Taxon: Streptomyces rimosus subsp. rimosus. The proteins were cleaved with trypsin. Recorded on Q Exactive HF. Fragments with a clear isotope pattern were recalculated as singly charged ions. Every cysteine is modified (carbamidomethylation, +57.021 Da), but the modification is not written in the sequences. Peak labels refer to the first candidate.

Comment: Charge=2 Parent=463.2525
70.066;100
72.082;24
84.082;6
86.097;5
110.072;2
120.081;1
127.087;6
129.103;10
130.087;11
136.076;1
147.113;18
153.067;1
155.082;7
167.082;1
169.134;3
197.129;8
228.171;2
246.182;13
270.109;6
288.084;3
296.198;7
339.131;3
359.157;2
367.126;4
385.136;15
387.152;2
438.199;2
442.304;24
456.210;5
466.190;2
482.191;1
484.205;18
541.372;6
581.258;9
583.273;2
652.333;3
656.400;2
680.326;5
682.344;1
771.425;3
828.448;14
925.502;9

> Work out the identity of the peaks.
70.066 -> immonium P, 72.082 -> immonium V, 84.082 -> immonium K-NH3, 127.087 -> a2, 129.103 -> y1-H2O, 130.087 -> y1-NH3, 147.113 -> y1, 155.082 -> b2, 169.134 -> internal VP-CO, 197.129 -> internal VP, 228.171 -> y2-H2O, 246.182 -> y2, 270.109 -> b3, 288.084 -> internal GDD, 296.198 -> internal VPV, 367.126 -> b4-H2O, 385.136 -> b4, 387.152 -> internal GDDV, 442.304 -> y4, 456.210 -> a5, 466.190 -> b5-H2O, 484.205 -> b5, 541.372 -> y5, 581.258 -> b6, 652.333 -> a7, 656.400 -> y6, 680.326 -> b7, 771.425 -> y7, 828.448 -> y8, 925.502 -> prec

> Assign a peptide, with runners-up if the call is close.
PGDDVPVVK (almost certain, 99%)

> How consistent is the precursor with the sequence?
Compared with the calculated m/z (463.2531), the error amounts to -1.3 ppm.

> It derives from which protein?
Elongation factor Tu (tuf2, A0ABY3Z539), residues 166 to 174.